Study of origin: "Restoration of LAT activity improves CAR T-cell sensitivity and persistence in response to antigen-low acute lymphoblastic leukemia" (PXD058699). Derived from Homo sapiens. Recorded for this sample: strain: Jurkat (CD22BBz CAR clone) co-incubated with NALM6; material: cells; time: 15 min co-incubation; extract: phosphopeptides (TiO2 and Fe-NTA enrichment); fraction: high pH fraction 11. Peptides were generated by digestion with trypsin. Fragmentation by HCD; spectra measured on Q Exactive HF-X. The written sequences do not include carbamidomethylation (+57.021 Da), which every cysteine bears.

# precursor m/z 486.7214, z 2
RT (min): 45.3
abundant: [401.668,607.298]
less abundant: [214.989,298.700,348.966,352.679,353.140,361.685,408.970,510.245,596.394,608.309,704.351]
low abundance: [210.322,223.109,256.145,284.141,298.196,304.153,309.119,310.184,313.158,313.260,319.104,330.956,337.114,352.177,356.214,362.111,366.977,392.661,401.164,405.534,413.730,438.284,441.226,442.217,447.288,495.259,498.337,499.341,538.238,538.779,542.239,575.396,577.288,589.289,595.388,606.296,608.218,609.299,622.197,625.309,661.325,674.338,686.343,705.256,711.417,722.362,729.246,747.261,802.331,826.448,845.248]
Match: GLPPS[Phospho]MER[Label:13C(6)]
Chance of being right: 0.99
Error: +4.1 ppm; Explained intensity: 56%; Cleavages seen: 5 of 7; Protein: RNA-binding motif protein, X chromosome (RBMX, P38159); Position in protein: 348-355; Taxon: Homo sapiens; Precursor neutral mass: 971.428 Da
Assignments:
310.184 → y2 +ER[Label:13C(6)]
441.226 → y3 +M
608.218 → y4 +S[Phospho]
353.140 → y5^2 +P
802.331 → y6 +P
401.668 → y6^2
510.245 → y4-98
607.298 → y5-98
304.153 → y5-98^2
704.351 → y6-98
352.679 → y6-98^2
392.661 → y6-18^2
362.111 → internal PPS[Phospho]
622.197 → internal PPS[Phospho]ME